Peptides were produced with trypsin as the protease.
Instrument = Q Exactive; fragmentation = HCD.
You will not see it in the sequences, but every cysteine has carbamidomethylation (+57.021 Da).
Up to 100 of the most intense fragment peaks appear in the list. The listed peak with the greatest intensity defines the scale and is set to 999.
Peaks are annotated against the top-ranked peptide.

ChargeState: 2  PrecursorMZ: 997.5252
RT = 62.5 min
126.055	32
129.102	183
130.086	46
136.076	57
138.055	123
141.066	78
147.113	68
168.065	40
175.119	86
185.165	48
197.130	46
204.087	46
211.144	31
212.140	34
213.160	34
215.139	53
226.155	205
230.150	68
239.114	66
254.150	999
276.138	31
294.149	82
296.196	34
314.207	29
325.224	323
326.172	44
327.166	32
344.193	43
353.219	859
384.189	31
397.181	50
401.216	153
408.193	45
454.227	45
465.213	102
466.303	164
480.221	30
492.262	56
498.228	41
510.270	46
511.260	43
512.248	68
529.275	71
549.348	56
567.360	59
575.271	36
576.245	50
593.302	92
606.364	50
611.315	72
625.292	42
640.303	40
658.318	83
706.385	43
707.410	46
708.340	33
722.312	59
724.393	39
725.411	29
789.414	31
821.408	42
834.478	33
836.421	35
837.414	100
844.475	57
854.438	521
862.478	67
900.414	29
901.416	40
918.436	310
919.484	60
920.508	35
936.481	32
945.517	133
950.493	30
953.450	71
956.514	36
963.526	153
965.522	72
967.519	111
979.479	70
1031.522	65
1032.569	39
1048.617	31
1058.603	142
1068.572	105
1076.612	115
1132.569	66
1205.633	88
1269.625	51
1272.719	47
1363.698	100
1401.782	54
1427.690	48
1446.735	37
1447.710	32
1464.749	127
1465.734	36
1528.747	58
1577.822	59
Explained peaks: [(147.113, "y1"), (294.149, "y2"), (408.193, "y3"), (465.213, "y4"), (722.312, "y6"), (918.436, "y8"), (1031.522, "y9"), (1132.569, "y10"), (1269.625, "y11"), (1427.690, "y13"), (1528.747, "y14"), (141.066, "b2"), (254.150, "b3"), (353.219, "b4"), (466.303, "b5"), (862.478, "b9"), (963.526, "b10"), (1076.612, "b11"), (1401.782, "b14"), (129.102, "y1-18"), (130.086, "y1-17"), (230.150, "y2-64"), (276.138, "y2-18"), (344.193, "y3-64"), (401.216, "y4-64"), (529.275, "y5-64"), (576.245, "y5-17"), (658.318, "y6-64"), (854.438, "y8-64"), (901.416, "y8-17"), (967.519, "y9-64"), (1068.572, "y10-64"), (1205.633, "y11-64"), (1363.698, "y13-64"), (1464.749, "y14-64"), (1577.822, "y15-64"), (606.364, "b7-18"), (707.410, "b8-18"), (844.475, "b9-18"), (945.517, "b10-18"), (1058.603, "b11-18"), (226.155, "a3"), (325.224, "a4"), (1048.617, "a11"), (965.522, "precursor-64^2"), (185.165, "int IV-28"), (197.130, "int PV"), (211.144, "int LP"), (213.160, "int IV"), (215.139, "int LT"), (239.114, "int TH"), (296.196, "int VLT-18"), (314.207, "int VLT"), (326.172, "int PVE"), (397.181, "int TGTH"), (454.227, "int PVEQ"), (625.292, "int PVEQGN")]
Proposed peptides:
1) (+26.02)-GGIVLTGTHTLPVEQGNM(+15.99)K (0.90)
Modified residues: an acetaldehyde adduct on the N-terminus and oxidation on M18
Theoretical neutral mass: 1993.0303 Da
Explained intensity: 77%
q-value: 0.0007
Observed mass: 1993.036 Da
Residues whose order the peaks leave open: G1-G2, G7-T8, P12-V13